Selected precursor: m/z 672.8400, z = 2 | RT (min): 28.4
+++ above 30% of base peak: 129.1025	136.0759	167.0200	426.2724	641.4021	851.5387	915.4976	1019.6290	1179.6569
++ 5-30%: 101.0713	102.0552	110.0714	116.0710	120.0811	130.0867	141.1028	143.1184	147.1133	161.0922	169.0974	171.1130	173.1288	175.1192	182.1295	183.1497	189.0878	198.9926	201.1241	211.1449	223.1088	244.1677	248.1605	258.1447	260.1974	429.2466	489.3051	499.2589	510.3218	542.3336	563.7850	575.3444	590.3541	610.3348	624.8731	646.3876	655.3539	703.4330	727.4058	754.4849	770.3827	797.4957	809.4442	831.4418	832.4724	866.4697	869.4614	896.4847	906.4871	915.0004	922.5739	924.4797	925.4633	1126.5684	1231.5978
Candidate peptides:
  LGSYDYASIDIK | strong
Theoretical neutral mass: 1343.6609 Da | Mass error: +3.4 ppm | Bonds covered: 9 of 11 | Taxon: Methanococcus maripaludis | Precursor neutral mass: 1343.665 Da
Ion assignments: y1-H2O (129.1025), y1-NH3 (130.0867), immonium Y (136.0759), a2 (143.1184), y1 (147.1133), b2 (171.1130), b3 (258.1447), y2 (260.1974), y5 (575.3444), y6 (646.3876), y7 (809.4442), y8 (924.4797), y11 (1231.5978)

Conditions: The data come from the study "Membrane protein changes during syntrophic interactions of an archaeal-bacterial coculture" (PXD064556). Species listed for the study: Nitratidesulfovibrio vulgaris str. Hildenborough and Methanococcus maripaludis S2. Experimental condition: treatment: monoculture; material: whole cells; medium: CCMA medium, anaerobic, 37 °C; time: stationary phase. The enzyme used for digestion was trypsin. Fragment spectra were generated by HCD and measured on Orbitrap Exploris 480.